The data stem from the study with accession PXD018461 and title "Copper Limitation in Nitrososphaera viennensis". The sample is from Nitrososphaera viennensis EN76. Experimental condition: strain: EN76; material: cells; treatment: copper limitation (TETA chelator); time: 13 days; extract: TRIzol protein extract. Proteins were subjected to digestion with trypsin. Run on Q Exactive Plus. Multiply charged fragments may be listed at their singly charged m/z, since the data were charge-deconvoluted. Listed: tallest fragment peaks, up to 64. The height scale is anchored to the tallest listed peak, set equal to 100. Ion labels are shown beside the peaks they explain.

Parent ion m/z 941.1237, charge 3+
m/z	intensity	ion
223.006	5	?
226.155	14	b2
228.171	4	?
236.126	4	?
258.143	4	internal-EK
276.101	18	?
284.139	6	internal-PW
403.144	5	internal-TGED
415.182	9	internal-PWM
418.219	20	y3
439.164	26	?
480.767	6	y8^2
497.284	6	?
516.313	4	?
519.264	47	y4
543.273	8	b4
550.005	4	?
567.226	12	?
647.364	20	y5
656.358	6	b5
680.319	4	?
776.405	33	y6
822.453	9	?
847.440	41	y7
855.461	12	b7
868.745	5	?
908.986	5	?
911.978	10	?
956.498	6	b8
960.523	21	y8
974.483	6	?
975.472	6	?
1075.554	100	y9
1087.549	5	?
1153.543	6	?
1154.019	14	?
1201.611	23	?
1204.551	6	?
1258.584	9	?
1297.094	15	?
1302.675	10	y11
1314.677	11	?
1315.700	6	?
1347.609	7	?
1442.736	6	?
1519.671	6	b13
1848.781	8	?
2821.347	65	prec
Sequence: KPWMLAQTGEDFDNIDLAEKTGWR
Reliability: very high
Mods: none | Elemental formula: C126H189N33O39S | Calculated mass: 2820.3541 Da | Precursor mass error: -1.7 ppm | Cleavages seen: 13 of 23 | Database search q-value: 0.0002 | Organism: Nitrososphaera viennensis | Measured neutral mass: 2820.349 Da | Residues whose order the peaks leave open: K1-P2, W3-M4, A6-Q7, G9-D13, N14-I15, G22-R24